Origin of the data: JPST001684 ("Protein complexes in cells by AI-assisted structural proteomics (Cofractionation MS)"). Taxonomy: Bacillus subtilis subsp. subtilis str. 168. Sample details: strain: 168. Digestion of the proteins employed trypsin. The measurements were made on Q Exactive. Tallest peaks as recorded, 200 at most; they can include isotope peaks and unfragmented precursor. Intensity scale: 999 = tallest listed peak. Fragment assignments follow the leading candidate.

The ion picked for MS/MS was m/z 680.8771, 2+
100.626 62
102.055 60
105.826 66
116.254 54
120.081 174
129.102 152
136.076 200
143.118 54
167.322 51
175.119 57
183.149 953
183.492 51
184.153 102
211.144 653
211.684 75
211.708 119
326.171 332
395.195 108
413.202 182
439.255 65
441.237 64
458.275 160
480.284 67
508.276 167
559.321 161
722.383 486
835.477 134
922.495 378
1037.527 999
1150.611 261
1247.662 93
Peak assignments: 175.119 y(1), 458.275 y(4), 559.321 y(5), 722.383 y(6), 922.495 y(8), 1037.527 y(9), 1150.611 y(10), 1247.662 y(11), 211.144 b(2), 439.255 b(4), 508.276 b(5)-H2O, 183.149 a(2), 326.171 PID internal, 413.202 PIDS internal, 136.076 Imm-Y, 184.153 a(2) iso1
Proposed sequence: IPIDSIYTPVSR 99%
Chemical formula: C62H101N15O19; Calculated mass: 1359.7398 Da; Precursor mass error: -0.1 ppm; Intensity explained: 80%; Bond coverage: 8 of 11; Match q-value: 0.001; Source protein: DNA-directed RNA polymerase subunit alpha (rpoA, P20429); Location: 164-175; Species: Bacillus subtilis; Observed mass: 1359.740 Da; Termini: one end was not made by the enzyme; Residues whose order the peaks leave open: S5-I6, P9-S11